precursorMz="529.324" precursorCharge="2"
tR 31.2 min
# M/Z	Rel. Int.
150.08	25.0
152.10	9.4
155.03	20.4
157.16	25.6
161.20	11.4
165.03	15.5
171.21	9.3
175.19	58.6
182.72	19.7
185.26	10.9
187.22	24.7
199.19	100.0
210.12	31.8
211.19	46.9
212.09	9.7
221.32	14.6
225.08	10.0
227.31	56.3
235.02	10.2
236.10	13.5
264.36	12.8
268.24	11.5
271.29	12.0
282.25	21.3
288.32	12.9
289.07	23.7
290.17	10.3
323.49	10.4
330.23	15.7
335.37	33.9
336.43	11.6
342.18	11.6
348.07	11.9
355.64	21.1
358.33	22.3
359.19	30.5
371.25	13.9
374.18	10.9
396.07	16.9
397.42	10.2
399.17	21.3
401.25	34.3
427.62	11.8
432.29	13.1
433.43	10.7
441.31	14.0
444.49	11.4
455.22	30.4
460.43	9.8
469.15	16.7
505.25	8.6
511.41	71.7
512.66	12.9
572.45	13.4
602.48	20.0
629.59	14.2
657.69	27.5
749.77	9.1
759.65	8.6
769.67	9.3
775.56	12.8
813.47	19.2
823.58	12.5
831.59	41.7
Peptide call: ILATSNVALR
Chance of being right: 98%
Molecular formula: C46H84N14O14
Calculated mass: 1056.6291 Da
Explained intensity: 31%
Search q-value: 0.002
Observed mass: 1056.633 Da
Residues whose order the peaks leave open: A3-T4, N6-V7
Marked peaks: y1-H2O (157.16), y1 (175.19), a2 (199.19), b2 (227.31), y2-NH3 (271.29), y2 (288.32), y3 (359.19), a4 (371.25), b4 (399.17), y4-NH3 (441.31), y5 (572.45), y8 (831.59)

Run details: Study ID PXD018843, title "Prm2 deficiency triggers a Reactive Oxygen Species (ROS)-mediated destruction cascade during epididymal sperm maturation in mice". Species of origin: Mus musculus. Proteolysis was carried out with trypsin. Spectra from LTQ Orbitrap Elite, fragmentation method CID. The fragment scans are low resolution (about ±0.5 m/z).